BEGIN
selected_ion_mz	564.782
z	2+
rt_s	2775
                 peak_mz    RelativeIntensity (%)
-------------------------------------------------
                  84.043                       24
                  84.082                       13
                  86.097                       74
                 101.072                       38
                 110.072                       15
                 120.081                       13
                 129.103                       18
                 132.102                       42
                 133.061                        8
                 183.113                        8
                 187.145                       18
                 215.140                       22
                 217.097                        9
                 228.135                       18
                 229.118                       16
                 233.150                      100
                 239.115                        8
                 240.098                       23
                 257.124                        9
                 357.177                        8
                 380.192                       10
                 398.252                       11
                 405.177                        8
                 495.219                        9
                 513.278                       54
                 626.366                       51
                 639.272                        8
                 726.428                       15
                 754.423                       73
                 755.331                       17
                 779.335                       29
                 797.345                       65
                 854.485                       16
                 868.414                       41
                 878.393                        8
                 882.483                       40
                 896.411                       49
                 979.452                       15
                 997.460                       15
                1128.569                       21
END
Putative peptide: IEHDGSTGVTI (prob. 99%)
Share of listed intensity explained: 51%; Bonds covered: 6 of 10; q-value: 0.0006; Organism: Homo sapiens; Neutral mass: 1127.549 Da; Order not fixed by the main ion series: I1-H3, G5-S6, T7-G8
Identified fragments:
* 84.043 = immonium E-H2O
* 86.097 = immonium L/I
* 110.072 = immonium H
* 132.102 = y1
* 215.140 = a2
* 233.150 = y2
* 380.192 = b3
* 495.219 = b4
* 639.272 = b6
* 779.335 = b8-H2O
* 797.345 = b8
* 868.414 = y9-H2O
* 878.393 = b9-H2O
* 896.411 = b9
* 979.452 = b10-H2O
* 997.460 = b10

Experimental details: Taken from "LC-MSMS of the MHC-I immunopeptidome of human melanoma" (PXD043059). Species sampled: Homo sapiens. Conditions of this sample: extract: MHC class I immunoprecipitated peptides. The peptides were not produced by a protease digestion step. Measured on orbitrap.